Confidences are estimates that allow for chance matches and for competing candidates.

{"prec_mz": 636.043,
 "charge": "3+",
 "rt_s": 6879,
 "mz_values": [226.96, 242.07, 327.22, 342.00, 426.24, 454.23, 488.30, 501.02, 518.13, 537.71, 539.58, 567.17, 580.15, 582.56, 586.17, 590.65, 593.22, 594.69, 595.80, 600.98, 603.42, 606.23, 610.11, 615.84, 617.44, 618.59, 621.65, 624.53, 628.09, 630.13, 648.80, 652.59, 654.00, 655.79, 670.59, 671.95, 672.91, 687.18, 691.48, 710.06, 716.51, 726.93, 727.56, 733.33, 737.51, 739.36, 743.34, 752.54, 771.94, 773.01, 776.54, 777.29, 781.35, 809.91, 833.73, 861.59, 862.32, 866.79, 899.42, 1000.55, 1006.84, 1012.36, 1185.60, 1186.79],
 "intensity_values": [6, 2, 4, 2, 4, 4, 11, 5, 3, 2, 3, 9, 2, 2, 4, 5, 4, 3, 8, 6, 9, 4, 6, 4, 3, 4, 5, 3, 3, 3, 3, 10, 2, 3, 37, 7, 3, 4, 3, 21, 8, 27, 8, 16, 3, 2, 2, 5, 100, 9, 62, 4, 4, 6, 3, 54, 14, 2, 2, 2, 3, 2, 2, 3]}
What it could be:
- AIGLVIPELKGVLDGGAQR	very strong
Mods: none; Chemical formula: C85H148N24O25; Theoretical neutral mass: 1905.1047 Da; Explained intensity: 47%; Order not shown by the fragments: A1-I2, P7-L9, K10-V12, G15-Q18
Ions assigned: 488.30 (y(5)) | 603.42 (y(6)) | 716.51 (y(7)) | 1000.55 (y(10)) | 501.02 (y(10)++) | 670.59 (y(13)++) | 726.93 (y(14)++) | 776.54 (y(15)++) | 861.59 (y(17)++) | 242.07 (b(3)) | 567.17 (b(6)) | 595.80 (b(12)++) | 652.59 (b(13)++) | 710.06 (b(14)++) | 866.79 (b(18)++)

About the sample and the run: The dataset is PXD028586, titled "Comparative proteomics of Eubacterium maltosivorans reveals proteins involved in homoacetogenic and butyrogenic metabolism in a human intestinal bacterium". The sample originates from Eubacterium maltosivorans. The sample: material: cells; time: late exponential phase. The digestion used trypsin. Fragmentation was carried out by CID, with LTQ Orbitrap as the instrument. MS2 resolution: low (0.5 m/z tolerance).